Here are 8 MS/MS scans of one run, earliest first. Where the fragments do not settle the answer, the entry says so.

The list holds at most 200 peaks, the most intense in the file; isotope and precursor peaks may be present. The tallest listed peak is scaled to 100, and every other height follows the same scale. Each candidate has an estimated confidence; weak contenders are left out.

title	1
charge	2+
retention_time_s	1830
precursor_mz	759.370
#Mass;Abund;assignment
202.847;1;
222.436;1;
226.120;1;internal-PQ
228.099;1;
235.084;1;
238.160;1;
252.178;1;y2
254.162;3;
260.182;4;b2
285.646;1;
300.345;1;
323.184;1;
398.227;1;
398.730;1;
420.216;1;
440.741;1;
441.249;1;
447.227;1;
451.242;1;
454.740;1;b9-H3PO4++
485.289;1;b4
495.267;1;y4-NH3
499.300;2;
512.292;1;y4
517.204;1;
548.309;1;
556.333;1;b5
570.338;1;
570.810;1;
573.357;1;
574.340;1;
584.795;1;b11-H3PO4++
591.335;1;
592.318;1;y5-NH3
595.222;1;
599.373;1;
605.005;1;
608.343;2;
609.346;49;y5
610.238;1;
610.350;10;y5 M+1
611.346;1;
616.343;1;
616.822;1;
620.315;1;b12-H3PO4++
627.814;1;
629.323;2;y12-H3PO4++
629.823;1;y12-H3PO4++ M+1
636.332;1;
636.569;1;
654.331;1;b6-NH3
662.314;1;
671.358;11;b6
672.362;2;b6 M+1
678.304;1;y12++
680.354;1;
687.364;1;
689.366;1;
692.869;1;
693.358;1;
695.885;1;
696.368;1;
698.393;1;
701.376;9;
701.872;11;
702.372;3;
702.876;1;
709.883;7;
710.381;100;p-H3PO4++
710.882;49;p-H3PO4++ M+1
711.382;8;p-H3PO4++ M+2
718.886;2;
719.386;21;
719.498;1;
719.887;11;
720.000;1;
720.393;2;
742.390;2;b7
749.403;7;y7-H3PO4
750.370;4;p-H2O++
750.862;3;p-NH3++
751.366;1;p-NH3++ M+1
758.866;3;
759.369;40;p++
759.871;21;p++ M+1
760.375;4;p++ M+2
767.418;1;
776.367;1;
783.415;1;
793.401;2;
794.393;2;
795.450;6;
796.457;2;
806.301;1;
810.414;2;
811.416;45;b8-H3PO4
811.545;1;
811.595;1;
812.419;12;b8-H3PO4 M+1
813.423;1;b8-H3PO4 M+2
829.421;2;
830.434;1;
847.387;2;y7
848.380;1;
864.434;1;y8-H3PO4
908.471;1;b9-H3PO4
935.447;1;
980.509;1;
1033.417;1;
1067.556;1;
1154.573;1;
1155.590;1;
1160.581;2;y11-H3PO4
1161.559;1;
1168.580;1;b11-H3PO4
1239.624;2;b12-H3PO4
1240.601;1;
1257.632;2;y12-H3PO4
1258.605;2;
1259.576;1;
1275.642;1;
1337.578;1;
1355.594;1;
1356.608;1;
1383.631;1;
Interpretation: R[+6.0201]PPQADAS[+79.9663]PPYAR[+6.0201]
Conf.: confident

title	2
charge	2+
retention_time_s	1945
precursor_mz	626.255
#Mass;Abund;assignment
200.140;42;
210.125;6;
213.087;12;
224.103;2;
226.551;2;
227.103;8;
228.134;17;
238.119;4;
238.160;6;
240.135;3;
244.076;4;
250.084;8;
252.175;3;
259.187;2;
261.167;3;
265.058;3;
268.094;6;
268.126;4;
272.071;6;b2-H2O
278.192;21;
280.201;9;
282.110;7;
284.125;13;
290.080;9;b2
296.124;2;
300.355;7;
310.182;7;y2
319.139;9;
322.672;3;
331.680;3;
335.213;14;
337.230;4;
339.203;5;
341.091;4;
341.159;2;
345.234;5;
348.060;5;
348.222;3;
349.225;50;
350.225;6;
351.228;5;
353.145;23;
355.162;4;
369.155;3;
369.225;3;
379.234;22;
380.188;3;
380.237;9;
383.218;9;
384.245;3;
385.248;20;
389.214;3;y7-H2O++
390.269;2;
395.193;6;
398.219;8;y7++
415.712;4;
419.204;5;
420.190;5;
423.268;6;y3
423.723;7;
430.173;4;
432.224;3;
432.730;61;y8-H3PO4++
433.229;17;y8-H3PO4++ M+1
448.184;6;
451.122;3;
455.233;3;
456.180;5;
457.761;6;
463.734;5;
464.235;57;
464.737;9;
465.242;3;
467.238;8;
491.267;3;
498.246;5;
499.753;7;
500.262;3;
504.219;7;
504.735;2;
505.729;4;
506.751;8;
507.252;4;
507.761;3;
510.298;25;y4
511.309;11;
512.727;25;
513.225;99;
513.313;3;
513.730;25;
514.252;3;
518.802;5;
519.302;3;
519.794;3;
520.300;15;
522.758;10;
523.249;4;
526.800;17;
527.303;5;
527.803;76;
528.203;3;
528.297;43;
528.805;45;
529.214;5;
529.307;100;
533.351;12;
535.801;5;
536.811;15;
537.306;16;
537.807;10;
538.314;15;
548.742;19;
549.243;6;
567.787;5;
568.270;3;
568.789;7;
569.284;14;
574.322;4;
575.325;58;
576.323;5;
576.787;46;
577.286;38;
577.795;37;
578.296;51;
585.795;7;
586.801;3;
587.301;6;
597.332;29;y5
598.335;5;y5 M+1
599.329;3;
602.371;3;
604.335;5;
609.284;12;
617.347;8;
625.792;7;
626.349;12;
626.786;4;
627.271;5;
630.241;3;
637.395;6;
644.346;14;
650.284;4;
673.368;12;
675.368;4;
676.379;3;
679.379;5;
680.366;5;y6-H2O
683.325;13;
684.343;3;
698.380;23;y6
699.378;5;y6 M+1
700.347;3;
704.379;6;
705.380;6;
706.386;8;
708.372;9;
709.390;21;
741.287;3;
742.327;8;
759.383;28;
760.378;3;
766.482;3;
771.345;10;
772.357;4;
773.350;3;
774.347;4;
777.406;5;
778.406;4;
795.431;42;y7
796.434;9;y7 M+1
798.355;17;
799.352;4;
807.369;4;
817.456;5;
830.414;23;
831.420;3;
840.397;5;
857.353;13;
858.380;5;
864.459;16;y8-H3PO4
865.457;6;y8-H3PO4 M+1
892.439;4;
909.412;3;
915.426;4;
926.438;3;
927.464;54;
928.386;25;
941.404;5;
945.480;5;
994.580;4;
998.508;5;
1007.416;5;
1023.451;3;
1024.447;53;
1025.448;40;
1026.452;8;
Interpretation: EC[+57.0215]S[+79.9663]PTSSLER[+6.0201]
Conf.: probable

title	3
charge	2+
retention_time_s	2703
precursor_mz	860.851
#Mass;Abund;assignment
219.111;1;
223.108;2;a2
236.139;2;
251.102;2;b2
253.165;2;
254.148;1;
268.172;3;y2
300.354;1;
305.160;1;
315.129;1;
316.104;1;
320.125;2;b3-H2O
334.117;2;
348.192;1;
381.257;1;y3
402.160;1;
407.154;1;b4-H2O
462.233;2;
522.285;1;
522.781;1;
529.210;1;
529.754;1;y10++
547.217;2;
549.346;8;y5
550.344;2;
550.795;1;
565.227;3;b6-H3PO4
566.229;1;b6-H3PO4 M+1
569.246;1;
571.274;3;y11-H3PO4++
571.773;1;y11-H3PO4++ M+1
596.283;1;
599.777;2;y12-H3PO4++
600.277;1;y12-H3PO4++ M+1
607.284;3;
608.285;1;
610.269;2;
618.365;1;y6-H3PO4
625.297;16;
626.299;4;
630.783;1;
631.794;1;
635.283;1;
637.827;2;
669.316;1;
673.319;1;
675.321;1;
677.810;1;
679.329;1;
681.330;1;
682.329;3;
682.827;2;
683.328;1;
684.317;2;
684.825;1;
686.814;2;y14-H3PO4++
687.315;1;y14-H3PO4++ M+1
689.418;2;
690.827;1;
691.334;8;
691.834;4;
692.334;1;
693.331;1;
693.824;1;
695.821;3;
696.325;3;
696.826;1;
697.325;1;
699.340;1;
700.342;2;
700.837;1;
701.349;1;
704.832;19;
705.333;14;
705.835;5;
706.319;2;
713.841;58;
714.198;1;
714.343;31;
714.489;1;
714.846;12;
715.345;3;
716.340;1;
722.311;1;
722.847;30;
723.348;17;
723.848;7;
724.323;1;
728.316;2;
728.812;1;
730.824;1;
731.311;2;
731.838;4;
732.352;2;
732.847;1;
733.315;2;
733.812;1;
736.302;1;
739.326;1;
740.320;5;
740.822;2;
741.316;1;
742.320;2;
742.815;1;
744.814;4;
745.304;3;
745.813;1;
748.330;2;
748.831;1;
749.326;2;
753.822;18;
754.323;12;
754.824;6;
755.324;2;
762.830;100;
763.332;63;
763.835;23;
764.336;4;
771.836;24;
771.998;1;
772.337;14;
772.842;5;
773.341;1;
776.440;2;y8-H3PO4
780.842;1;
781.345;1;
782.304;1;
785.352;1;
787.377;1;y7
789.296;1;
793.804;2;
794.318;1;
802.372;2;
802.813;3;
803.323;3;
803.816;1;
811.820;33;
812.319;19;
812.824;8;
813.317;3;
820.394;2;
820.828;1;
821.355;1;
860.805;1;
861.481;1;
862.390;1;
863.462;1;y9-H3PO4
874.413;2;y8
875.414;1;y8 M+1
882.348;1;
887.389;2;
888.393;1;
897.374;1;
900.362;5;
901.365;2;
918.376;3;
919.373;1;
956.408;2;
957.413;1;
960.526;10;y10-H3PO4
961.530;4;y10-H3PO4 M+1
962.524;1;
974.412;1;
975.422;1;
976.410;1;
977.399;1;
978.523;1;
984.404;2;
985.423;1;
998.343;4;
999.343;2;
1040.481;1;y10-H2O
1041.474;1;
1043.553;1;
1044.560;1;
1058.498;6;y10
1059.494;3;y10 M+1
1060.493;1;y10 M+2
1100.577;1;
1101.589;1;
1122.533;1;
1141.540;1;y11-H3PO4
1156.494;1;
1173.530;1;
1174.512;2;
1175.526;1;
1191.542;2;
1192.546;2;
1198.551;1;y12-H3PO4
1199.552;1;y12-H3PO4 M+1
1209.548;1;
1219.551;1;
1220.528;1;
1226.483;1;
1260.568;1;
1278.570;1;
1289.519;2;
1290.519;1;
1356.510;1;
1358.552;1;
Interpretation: YSSSGT[+79.9663]PSSAS[+79.9663]PALSR[+6.0201]
Conf.: probable

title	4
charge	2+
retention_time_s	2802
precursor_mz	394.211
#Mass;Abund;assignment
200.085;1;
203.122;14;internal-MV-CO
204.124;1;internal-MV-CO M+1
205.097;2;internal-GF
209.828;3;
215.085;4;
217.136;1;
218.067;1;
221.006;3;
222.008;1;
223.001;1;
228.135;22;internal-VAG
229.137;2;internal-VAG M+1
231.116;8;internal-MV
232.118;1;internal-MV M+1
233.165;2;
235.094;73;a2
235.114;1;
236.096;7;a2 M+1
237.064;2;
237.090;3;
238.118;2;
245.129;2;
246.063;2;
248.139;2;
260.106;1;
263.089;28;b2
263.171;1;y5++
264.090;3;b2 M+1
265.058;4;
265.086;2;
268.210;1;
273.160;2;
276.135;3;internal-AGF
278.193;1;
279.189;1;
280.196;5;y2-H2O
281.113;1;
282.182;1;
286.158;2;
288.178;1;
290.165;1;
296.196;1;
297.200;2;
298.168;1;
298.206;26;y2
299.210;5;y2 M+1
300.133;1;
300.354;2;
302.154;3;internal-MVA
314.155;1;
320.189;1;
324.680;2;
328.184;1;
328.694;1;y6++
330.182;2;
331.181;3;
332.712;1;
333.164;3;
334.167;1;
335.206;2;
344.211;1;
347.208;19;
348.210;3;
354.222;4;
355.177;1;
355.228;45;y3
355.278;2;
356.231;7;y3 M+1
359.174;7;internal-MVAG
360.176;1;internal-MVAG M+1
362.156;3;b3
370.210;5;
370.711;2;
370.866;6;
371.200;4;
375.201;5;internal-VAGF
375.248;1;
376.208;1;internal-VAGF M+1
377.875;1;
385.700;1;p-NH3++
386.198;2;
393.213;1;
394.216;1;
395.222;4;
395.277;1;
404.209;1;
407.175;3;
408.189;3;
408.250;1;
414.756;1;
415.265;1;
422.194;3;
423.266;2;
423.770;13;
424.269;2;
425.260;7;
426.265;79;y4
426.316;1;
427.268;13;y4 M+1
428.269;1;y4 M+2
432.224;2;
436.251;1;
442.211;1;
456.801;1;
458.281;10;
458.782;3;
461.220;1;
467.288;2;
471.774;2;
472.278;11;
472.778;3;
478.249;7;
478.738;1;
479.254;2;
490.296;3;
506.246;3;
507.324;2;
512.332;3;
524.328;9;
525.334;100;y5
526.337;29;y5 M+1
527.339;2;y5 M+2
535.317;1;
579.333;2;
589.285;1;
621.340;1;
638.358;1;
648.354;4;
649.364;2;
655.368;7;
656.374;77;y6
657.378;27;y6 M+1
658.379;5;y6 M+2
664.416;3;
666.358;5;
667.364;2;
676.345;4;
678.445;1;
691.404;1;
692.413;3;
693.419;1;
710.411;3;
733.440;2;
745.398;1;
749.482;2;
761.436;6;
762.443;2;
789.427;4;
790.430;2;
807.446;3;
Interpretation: MMVAGFK[+4.0251]
Conf.: confident

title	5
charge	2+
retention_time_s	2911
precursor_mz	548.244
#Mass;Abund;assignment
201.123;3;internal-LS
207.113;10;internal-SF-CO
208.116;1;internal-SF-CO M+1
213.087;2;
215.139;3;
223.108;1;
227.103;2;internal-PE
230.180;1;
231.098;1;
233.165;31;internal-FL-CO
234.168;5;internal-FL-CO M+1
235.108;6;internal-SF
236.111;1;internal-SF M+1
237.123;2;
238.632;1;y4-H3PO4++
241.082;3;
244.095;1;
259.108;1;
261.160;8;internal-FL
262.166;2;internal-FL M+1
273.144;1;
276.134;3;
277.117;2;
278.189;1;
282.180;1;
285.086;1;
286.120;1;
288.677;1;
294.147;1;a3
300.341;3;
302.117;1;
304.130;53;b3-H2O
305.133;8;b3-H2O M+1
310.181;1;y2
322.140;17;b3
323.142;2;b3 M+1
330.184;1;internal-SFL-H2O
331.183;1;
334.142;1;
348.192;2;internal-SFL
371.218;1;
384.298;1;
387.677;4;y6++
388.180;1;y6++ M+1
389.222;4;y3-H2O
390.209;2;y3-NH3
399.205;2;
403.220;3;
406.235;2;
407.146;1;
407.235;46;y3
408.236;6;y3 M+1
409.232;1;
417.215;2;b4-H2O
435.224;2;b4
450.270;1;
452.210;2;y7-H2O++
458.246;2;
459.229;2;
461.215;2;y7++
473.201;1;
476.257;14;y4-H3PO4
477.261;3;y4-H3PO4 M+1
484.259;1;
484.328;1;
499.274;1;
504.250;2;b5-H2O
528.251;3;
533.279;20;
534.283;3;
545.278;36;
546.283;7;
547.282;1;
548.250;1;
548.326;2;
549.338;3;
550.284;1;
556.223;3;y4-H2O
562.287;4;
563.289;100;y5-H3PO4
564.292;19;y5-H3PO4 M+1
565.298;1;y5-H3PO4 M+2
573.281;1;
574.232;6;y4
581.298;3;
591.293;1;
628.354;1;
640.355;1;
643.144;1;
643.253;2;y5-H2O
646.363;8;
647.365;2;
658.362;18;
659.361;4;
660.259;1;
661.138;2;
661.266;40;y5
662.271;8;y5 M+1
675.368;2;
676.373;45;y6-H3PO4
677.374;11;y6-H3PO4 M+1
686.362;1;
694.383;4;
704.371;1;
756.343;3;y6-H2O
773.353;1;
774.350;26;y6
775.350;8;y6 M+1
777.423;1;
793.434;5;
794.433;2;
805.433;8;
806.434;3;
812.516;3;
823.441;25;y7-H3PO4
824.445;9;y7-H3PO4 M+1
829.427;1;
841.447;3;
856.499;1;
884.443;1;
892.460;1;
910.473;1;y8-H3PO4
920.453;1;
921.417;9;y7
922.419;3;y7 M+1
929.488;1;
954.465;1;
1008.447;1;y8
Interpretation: SSFLSS[+79.9663]PER[+6.0201]
Conf.: confident

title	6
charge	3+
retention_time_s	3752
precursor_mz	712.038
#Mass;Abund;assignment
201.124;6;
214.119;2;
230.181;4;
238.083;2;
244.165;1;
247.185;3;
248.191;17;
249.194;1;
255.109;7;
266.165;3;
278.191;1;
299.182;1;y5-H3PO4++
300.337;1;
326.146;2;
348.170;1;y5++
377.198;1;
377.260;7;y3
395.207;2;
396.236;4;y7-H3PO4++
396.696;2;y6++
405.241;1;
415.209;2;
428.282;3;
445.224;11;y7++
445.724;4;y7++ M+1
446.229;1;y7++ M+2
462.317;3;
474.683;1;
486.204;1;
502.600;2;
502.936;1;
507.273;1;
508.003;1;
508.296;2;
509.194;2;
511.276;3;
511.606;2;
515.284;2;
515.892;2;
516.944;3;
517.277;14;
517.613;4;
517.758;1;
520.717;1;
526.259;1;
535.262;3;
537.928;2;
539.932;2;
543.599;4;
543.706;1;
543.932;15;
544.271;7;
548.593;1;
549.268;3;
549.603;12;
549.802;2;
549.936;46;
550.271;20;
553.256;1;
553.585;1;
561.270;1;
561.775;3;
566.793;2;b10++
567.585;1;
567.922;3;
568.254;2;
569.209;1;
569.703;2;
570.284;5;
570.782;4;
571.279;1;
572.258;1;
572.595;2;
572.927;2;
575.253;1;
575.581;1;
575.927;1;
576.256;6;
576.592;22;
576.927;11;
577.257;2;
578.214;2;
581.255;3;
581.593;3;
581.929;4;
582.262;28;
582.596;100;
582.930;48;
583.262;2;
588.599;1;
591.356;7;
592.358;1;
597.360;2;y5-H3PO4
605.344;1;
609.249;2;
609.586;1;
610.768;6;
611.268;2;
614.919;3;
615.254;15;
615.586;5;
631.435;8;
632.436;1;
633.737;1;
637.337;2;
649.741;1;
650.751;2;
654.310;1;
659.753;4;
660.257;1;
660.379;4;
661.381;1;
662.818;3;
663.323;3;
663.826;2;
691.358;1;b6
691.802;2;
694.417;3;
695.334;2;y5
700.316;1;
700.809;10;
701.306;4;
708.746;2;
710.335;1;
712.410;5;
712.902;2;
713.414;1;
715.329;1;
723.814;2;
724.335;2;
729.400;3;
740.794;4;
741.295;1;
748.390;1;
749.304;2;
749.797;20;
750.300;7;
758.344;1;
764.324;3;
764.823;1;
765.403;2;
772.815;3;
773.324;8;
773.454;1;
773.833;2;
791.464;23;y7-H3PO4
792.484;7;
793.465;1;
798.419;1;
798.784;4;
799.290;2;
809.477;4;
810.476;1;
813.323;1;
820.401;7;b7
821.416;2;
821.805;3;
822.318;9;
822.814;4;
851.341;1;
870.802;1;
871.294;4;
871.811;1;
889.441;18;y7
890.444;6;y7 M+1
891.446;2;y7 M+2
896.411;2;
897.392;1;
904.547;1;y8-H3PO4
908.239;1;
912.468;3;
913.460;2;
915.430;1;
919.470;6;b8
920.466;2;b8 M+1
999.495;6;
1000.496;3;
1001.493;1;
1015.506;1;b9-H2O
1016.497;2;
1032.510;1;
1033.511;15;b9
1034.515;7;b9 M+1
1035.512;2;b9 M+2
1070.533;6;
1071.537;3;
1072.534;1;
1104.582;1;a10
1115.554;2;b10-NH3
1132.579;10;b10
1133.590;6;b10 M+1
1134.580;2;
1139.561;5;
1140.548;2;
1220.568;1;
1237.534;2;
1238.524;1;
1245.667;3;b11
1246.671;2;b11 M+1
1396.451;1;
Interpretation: K[+4.0251]SNLDEEVNVIPPHT[+79.9663]PVR[+6.0201]
Conf.: probable

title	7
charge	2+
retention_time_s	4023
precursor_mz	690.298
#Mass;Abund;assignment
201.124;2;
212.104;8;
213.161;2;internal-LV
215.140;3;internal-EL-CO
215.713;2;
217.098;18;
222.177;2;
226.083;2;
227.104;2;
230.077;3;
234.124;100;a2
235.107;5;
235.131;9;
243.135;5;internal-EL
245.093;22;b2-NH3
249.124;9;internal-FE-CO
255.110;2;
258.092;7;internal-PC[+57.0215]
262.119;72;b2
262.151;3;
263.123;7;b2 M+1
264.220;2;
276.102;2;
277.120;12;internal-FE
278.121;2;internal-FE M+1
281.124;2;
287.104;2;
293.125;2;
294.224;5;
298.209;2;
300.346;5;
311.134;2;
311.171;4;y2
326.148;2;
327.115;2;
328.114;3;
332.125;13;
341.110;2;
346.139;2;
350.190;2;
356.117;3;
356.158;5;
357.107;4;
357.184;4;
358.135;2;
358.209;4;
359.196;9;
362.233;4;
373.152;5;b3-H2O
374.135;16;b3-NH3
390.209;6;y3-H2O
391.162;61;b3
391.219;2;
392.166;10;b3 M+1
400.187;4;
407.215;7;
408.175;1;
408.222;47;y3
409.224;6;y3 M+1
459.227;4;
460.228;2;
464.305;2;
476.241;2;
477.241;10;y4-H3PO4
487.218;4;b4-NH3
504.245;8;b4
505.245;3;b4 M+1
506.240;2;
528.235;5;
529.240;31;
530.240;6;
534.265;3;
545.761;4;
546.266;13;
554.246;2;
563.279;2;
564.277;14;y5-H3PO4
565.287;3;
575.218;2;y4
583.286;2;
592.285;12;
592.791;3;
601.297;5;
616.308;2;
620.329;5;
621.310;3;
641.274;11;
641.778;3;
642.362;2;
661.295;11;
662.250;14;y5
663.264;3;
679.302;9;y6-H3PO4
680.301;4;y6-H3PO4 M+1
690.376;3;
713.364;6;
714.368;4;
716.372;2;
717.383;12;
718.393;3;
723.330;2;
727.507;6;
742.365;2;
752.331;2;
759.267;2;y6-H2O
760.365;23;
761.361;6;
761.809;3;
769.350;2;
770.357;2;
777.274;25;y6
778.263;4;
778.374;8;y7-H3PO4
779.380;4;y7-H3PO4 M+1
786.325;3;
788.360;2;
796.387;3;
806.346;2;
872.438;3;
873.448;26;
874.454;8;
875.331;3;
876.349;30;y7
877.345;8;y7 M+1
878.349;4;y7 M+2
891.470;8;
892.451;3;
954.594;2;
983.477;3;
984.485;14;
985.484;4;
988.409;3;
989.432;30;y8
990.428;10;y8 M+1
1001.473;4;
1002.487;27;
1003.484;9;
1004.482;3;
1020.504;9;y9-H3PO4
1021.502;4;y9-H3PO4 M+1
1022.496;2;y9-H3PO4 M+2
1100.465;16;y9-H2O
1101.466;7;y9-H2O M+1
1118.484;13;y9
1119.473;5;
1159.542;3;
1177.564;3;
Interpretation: NFELVDSS[+79.9663]PC[+57.0215]K[+4.0251]
Conf.: confident

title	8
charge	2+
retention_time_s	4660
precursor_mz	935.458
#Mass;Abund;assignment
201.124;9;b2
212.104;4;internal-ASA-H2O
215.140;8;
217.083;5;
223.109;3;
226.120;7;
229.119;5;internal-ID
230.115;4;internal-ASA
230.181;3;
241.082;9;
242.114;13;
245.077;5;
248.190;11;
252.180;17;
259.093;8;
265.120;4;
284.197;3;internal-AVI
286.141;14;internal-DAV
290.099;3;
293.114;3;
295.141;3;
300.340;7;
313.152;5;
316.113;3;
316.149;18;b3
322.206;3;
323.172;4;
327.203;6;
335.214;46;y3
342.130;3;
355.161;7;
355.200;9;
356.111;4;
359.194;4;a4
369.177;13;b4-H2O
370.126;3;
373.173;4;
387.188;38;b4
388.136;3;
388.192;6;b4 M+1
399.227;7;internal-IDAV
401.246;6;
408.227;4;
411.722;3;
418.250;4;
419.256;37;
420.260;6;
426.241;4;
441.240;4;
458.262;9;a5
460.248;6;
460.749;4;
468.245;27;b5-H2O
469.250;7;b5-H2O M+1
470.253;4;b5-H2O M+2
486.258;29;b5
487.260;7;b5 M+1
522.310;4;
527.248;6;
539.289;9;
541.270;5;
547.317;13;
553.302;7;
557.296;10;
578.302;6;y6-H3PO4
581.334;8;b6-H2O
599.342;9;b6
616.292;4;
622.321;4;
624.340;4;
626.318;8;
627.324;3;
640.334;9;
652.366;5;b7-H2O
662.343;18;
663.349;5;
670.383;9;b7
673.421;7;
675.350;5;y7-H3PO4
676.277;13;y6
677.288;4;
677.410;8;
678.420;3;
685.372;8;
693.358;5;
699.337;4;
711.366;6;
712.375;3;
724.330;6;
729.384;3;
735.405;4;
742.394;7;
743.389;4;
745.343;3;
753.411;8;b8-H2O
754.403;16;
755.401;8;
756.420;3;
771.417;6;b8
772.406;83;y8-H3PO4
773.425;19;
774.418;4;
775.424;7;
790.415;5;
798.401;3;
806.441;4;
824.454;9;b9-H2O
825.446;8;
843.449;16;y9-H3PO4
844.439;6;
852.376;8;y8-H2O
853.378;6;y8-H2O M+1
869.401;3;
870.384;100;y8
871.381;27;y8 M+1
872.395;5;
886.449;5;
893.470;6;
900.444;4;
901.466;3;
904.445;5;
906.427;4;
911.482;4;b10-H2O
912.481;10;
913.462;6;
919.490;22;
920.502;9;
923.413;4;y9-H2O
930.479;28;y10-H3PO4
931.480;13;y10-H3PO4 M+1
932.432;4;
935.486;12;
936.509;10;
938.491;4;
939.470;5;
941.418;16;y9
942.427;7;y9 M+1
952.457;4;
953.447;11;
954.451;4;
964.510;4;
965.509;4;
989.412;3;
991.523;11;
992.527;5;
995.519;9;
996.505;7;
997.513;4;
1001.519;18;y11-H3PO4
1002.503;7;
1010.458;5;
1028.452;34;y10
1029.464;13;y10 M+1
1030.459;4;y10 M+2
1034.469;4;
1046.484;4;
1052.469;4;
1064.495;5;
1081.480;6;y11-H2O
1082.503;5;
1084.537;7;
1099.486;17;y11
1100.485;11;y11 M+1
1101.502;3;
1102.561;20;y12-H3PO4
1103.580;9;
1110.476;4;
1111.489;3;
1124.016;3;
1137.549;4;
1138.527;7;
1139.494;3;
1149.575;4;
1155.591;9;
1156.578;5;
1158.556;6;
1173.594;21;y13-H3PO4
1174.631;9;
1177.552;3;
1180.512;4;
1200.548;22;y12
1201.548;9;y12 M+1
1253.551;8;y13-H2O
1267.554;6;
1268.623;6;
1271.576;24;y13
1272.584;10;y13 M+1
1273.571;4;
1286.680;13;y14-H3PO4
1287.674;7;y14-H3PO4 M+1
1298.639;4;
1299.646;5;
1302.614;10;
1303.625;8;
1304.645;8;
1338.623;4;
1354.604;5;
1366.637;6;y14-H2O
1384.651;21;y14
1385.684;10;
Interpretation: SIDAVIATASAPPSSS[+79.9663]PGR[+6.0201]
Conf.: likely
Competing matches: SIDAVIATASAPPS[+79.9663]SSPGR[+6.0201] - unlikely
Too few site-determining ions to place the modification firmly.

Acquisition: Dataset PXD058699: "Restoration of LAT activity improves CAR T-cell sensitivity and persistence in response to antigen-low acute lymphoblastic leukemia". The material is from Homo sapiens. Recorded for this sample: strain: Jurkat (CD22BBz CAR clone) co-incubated with NALM6; material: cells; time: 15 min co-incubation; extract: phosphopeptides (TiO2 and Fe-NTA enrichment); fraction: high pH fraction 6. The peptides result from digestion with trypsin. Instrument = Q Exactive HF-X; fragmentation = HCD.